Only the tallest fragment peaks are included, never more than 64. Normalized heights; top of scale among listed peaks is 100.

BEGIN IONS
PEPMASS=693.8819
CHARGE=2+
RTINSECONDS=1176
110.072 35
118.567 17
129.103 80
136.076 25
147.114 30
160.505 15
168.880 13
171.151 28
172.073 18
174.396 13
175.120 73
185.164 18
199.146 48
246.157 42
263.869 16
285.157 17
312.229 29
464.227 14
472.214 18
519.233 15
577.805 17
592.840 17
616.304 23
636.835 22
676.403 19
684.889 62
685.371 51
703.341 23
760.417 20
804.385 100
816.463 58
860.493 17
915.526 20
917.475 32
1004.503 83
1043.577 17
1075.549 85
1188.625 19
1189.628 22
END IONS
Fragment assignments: 171.151 (a2); 175.120 (y1); 199.146 (b2); 312.229 (b3); 616.304 (y5); 684.889 (precursor-H2O²⁺); 685.371 (precursor-NH3²⁺); 703.341 (y6); 804.385 (y7); 917.475 (y8); 1004.503 (y9); 1075.549 (y10); 1188.625 (y11); 1189.628 (y11 isotope)
Call: VVLASITSPQESR 0.90
PTMs: none
Molecular formula: C59H103N17O21
Share of listed intensity explained: 53%
Bond coverage: 8 of 12
Source protein: Phosphate/phosphite/phosphonate ABC transporter, periplasmic binding protein (DEACI_0565, A0A8S0WNT0)

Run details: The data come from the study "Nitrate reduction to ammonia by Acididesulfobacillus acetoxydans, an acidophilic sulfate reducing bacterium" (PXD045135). In terms of species, the sample is from Acididesulfobacillus acetoxydans. Recorded for this sample: strain: DSM 29876; material: cells; medium: anoxic basal medium with glycerol and yeast extract; time: mid-exponential phase; treatment: nitrate as electron acceptor (20 mM nitrate). enzyme=trypsin. Fragmentation: HCD; instrument: Orbitrap Exploris 480.